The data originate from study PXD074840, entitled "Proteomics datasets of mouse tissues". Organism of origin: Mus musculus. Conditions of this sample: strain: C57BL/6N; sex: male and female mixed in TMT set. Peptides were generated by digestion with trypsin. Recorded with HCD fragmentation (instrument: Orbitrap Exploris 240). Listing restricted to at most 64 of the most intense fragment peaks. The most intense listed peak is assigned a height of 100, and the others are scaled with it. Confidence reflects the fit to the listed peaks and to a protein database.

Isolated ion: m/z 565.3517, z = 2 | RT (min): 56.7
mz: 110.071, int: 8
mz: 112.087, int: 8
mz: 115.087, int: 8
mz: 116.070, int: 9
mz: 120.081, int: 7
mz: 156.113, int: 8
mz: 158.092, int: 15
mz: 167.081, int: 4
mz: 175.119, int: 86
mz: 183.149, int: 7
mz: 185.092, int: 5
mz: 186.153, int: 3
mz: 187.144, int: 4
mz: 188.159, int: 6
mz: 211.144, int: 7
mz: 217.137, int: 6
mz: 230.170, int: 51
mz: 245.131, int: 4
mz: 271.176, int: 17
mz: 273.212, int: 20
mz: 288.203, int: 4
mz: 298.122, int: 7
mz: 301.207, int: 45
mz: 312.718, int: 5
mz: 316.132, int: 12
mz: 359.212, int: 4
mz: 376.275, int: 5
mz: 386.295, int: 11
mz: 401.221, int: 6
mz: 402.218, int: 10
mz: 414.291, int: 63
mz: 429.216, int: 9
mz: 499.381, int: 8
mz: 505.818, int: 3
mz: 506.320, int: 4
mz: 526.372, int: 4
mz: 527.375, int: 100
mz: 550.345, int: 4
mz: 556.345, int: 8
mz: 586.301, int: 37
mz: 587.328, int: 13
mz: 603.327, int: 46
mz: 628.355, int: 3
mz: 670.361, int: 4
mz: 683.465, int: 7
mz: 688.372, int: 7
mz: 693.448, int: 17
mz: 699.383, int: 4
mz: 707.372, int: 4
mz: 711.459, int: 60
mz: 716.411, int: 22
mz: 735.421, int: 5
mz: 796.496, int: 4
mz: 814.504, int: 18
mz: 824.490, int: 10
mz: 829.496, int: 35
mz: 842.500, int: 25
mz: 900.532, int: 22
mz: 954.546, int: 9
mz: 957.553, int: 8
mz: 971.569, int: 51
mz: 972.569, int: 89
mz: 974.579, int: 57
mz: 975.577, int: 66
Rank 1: [+229.1629]-ALLPSMLR
Est. probability: 0.99
Other candidates: none close
Chemical formula: C48[13C]4H93N12[15N]O12S
Mass error: -0.3 ppm
Intensity explained: 65%
Backbone bonds with an ion: 6 of 7
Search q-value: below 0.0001
Species: Mus musculus
Neutral mass: 1128.689 Da
Ion assignments: y1 (175.119); y2 (288.203); y5 (603.327); y6 (716.411); y7 (829.496); b1 (301.207); b2 (414.291); b3 (527.375); b5 (711.459); b6 (842.500); y1-NH3 (158.092); y2-NH3 (271.176); y3-NH3 (402.218); y5-NH3 (586.301); y6-NH3 (699.383); b5-H2O (693.448); b6-H2O (824.490); a1 (273.212); a2 (386.295); a3 (499.381); a5 (683.465); a6 (814.504); p-H2O^2+ (556.345); internal PS-H2O (167.081); internal LP-CO (183.149); internal PS (185.092); internal LP (211.144); internal ML-CO (217.137); internal ML (245.131); internal PSM-H2O (298.122); internal PSM (316.132); internal LPSM (429.216); immonium R-NH3 (112.087); cleaved tag (230.170)